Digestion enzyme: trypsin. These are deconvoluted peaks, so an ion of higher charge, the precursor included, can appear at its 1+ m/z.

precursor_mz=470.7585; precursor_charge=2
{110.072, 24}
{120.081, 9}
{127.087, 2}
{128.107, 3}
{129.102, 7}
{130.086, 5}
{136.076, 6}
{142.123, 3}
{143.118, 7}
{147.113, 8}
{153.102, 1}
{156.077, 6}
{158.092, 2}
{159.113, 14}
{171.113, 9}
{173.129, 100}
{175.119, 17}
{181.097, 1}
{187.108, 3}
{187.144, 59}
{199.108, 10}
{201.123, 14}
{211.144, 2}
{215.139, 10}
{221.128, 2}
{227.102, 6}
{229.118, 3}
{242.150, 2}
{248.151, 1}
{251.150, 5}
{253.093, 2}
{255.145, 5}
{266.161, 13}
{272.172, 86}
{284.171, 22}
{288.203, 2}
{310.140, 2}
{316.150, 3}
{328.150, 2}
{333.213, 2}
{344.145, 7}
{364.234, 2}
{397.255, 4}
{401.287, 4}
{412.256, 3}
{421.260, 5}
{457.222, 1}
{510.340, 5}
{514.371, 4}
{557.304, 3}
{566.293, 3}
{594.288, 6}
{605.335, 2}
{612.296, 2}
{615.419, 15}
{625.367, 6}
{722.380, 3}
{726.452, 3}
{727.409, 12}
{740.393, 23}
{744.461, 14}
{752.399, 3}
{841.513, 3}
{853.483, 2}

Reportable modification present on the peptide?
No modification to report.

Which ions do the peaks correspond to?
173.129 is a2; 110.072 is imm(H); 740.393 is y6; 284.171 is y2; 201.123 is b2; 266.161 is y2-18; 147.113 is y1; 129.102 is y1-18; 344.145 is int LDD; 625.367 is y5; 130.086 is y1-17; 510.340 is y4; 397.255 is y3; 722.380 is y6-18; 316.150 is b3; 364.234 is int LLH; 853.483 is y7

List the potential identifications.
SLDDLLHK (99%)

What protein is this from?
Active breakpoint cluster region-related protein isoform X1 (LOC118269121, A0A9R0DVN2, Spodoptera frugiperda), residues 629 to 636; number of other genes with the same peptide: 3.

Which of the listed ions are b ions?
b2 and b3.

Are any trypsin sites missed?
No, none.